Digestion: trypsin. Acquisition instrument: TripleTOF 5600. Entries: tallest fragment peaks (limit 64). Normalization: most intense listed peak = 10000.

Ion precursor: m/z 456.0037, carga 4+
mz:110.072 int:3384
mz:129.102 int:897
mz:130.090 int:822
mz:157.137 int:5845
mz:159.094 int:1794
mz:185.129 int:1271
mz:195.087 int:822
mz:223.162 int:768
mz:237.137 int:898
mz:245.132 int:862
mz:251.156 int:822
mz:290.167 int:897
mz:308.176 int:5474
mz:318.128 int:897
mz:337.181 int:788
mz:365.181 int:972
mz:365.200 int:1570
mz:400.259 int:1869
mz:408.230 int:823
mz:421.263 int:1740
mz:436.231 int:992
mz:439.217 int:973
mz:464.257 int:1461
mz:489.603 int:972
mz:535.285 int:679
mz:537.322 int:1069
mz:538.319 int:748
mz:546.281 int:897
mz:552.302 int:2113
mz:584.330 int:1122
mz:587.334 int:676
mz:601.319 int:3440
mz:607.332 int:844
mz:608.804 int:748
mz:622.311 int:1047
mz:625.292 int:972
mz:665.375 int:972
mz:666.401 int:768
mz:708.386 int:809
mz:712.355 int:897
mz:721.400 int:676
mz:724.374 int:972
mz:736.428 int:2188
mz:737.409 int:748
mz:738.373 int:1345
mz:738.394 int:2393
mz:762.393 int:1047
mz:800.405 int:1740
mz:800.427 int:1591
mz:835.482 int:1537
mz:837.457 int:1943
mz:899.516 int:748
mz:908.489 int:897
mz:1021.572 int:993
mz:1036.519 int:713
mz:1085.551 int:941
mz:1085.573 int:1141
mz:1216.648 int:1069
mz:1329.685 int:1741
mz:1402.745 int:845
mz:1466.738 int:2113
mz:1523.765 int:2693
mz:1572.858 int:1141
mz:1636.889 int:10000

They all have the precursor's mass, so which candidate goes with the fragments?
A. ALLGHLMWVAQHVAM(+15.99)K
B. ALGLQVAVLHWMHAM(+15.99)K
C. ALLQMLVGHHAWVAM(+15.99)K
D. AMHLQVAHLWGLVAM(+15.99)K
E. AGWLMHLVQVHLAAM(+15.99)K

Answer: A (ALLGHLMWVAQHVAM(+15.99)K). The counts of b and y ions that match are 14 for A, 4 for B, 6 for C, 2 for D and 4 for E.

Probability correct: 99%
Peaks accounted for: 365.181 is y3, 464.257 is y4, 601.319 is y5, 800.405 is y7, 1085.551 is y9, 608.804 is y10 2+, 1329.685 is y11, 1466.738 is y12, 1523.765 is y13, 762.393 is y13 2+, 546.281 is y14 3+, 185.129 is b2, 736.428 is b7, 1021.572 is b9, 129.102 is y1-H2O, 400.259 is y4-CH4SO, 665.375 is y6-CH4SO, 712.355 is y6-NH3, 835.482 is y8-CH4SO, 1402.745 is y12-CH4SO, 1572.858 is y14-CH4SO, 436.231 is internal VAQH, 439.217 is internal GHLM, 110.072 is immonium H, 159.094 is immonium W